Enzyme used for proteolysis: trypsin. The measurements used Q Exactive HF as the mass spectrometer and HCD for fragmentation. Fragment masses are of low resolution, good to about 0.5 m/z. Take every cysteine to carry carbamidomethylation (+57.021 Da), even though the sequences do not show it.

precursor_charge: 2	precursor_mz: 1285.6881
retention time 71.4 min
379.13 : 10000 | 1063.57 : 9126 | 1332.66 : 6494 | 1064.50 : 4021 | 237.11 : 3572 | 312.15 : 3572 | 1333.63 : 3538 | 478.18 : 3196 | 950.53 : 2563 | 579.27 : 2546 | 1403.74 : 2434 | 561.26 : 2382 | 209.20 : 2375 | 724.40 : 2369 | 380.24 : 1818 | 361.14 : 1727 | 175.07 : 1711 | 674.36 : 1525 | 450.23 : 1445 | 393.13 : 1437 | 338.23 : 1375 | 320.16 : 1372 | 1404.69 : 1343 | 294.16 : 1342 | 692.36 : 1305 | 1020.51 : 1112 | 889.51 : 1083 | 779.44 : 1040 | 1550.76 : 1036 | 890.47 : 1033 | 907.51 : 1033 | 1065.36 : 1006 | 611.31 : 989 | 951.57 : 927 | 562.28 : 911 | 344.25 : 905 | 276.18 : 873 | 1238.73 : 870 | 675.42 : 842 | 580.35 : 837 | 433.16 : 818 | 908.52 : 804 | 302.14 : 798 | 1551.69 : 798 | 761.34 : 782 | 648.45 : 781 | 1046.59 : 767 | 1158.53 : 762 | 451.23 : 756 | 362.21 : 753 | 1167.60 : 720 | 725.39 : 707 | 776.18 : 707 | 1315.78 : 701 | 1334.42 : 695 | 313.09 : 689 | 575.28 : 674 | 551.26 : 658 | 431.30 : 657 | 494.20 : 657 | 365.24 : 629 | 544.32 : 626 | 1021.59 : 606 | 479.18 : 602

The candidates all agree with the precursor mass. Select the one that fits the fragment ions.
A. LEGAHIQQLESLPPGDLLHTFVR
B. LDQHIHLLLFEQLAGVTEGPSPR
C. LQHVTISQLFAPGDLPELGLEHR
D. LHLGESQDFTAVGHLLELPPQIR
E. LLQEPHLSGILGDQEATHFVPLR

LQHVTISQLFAPGDLPELGLEHR, labeled C. Ion matches (b and y): 1 for A, 2 for B, 21 for C, 1 for D and 1 for E.

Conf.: very high
Peak identities: 175.07 (y1), 294.16 (y2-H2O), 312.15 (y2), 361.14 (b3-H2O), 379.13 (b3), 380.24 (b3 13C), 450.23 (a4), 478.18 (b4), 479.18 (b4 13C), 551.26 (a5), 561.26 (b5-H2O), 579.27 (b5), 580.35 (b5 13C), 611.31 (y5), 674.36 (b6-H2O), 692.36 (b6), 724.40 (y6), 725.39 (y6 13C), 761.34 (b7-H2O), 779.44 (b7), 889.51 (b8-H2O), 907.51 (b8), 950.53 (y8), 951.57 (y8 13C), 1020.51 (b9), 1021.59 (b9 13C), 1046.59 (y9-NH3), 1063.57 (y9), 1064.50 (y9 13C), 1167.60 (b10), 1238.73 (b11), 1332.66 (y12), 1333.63 (y12 13C), 1403.74 (y13), 1404.69 (y13 13C), 1550.76 (y14), 1551.69 (y14 13C)